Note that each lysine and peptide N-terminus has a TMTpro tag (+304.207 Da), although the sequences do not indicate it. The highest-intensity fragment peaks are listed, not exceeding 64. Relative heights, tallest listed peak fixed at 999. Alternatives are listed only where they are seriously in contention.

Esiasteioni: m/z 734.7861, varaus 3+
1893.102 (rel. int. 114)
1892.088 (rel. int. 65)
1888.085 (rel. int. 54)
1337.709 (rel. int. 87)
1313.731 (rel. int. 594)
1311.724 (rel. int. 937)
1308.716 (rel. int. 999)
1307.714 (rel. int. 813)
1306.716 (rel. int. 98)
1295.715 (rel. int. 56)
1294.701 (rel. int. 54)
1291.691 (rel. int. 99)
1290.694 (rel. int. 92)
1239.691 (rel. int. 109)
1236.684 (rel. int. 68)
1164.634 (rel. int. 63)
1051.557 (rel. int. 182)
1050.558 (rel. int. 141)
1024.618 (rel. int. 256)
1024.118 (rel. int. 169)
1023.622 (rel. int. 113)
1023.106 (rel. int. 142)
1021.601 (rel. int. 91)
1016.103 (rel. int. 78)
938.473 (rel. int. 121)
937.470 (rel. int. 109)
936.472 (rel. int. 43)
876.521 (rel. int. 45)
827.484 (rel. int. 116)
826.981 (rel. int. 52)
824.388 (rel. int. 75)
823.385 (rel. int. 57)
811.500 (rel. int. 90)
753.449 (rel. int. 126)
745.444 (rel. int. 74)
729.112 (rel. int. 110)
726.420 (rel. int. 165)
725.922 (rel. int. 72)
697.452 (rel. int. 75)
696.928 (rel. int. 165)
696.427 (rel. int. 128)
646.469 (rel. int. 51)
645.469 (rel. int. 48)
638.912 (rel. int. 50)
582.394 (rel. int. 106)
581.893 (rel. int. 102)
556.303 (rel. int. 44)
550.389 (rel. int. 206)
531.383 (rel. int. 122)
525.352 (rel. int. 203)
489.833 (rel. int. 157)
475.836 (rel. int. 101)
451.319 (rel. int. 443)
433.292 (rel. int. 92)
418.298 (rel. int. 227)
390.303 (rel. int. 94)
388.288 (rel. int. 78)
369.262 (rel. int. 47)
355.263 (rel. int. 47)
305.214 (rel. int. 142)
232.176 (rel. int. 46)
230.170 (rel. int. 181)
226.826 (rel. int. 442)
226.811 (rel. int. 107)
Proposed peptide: KAGIALNDNFVK
Est. probability: 0.99
Modified residues: only the fixed ones
Chemical formula: C82[13C]21H171N19[15N]6O26
Precursor mass error: +0.5 ppm
Intensity explained: 23%
Bond coverage: 10 of 11
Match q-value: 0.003
Annotation:
- 451.32: y1+
- 550.39: y2+
- 697.45: y3+
- 811.50: y4+
- 369.26: b1++
- 433.29: b3++
- 489.83: b4++
- 525.35: b5++
- 581.89: b6++
- 638.91: b7++
- 696.43: b8++
- 753.45: b9++
- 826.98: b10++
- 876.52: b11++
- 729.11: parent-NH3+++
- 305.21: whole tag
- 582.39: b6++ 13C
- 696.93: b8++ 13C

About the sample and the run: The digest was prepared with trypsin. The instrument used was Orbitrap Fusion Lumos.